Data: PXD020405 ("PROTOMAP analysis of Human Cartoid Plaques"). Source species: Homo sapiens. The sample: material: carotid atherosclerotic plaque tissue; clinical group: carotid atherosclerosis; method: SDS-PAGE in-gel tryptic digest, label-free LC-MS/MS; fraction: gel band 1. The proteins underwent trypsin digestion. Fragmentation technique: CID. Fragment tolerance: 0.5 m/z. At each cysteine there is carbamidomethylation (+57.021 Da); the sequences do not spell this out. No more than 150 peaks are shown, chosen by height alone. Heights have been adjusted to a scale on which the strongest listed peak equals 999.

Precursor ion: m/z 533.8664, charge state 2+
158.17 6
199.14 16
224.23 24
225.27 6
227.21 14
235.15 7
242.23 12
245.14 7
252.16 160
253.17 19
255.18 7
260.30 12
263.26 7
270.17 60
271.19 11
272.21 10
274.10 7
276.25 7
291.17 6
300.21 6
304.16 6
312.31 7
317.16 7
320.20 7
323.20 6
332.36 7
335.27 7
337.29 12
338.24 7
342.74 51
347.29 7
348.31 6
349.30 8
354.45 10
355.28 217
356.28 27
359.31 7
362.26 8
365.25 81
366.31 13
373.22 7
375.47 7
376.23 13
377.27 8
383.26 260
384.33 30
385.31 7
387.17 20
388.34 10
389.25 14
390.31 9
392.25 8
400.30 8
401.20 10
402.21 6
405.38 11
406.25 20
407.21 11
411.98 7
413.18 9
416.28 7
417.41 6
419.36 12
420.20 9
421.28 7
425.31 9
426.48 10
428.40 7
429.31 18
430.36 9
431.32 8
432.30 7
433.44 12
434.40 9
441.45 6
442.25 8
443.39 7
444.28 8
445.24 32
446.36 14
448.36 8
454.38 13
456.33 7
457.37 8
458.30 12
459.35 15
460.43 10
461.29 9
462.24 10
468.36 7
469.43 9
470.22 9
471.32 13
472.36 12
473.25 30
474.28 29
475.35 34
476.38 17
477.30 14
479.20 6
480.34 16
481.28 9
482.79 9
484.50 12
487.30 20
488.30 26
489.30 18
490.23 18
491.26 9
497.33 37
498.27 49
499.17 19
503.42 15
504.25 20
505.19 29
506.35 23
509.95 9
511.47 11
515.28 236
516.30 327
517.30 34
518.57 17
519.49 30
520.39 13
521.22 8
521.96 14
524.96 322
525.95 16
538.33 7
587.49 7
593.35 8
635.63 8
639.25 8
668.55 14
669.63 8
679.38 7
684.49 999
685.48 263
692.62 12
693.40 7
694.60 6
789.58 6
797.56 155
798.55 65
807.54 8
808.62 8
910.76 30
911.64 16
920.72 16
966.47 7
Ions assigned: y6 at 684.49, y6 2+ at 342.74, y7 +I at 797.56, y8 +L at 910.76, b2 +[+27.9949]-KL at 270.17, b3 +I at 383.26, b2-H2O at 252.16, b3-H2O at 365.25, a3 or y3-H2O at 355.28, parent-H2O 2+ at 524.96, b3-H2O 13C at 366.31, b3 13C at 384.33, y6 13C at 685.48, y7 13C at 798.55, y8 13C at 911.64
Peptide candidates:
1) [+27.9949]-KLIPITIIK (confidence 85%)
Modified residues: formylation on the N-terminus; Chemical formula: C52H95N11O12; Monoisotopic mass: 1065.7162 Da; Intensity explained: 56%; Bond coverage: 3 of 8; From protein: Target of Nesh-SH3 (ABI3BP, Q7Z7G0); Species: Homo sapiens; Measured neutral mass: 1065.718 Da; Order taken from the database: P4-K9